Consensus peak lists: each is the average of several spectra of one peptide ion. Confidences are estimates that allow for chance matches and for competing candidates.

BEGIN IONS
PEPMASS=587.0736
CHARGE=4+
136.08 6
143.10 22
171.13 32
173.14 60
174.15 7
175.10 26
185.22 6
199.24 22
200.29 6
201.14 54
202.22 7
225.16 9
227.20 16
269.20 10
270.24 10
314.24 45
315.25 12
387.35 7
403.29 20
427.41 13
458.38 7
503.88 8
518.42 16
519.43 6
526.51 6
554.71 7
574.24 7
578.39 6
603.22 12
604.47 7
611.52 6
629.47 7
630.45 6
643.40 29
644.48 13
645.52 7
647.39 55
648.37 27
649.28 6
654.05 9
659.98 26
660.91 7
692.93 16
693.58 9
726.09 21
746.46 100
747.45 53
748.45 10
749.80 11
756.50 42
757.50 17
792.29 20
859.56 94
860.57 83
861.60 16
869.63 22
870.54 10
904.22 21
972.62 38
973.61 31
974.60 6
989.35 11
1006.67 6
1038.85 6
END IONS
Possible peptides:
  VAVVGISHGGFLTTHLIGQAPDR (firm, 99%)
PTMs: none
Formula: C105H169N31O30
Calculated mass: 2344.2652 Da
Matched intensity: 37%
Bonds covered: 13 of 22
Order not shown by the fragments: G5-I6, G9-H15, G18-Q19, P21-D22
Interpreted peaks: a2+ = 143.10, b2+ = 171.13, y1+ = 175.10, b3+ = 270.24, y3+ = 387.35, y4+ = 458.38, y16+++ = 574.24, y17+++ = 603.22, y6+ = 643.40, y6+ isotope = 644.48, b20+++ or y19-H2O+++ = 654.05, y19+++ = 659.98, y20+++ = 692.93, y21+++ or y13-H2O++ = 726.09, y22+++ = 749.80, y7+ = 756.50, y7+ isotope = 757.50, y15++ = 792.29, b10-H2O+ = 859.56, y8+ = 869.63, y8+ isotope = 870.54, y17++ = 904.22, y19++ = 989.35, y20++ = 1038.85

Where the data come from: Sample organism: Zea mays. MS/MS fragmentation: HCD. Fragment masses are of low resolution, good to about 0.5 m/z.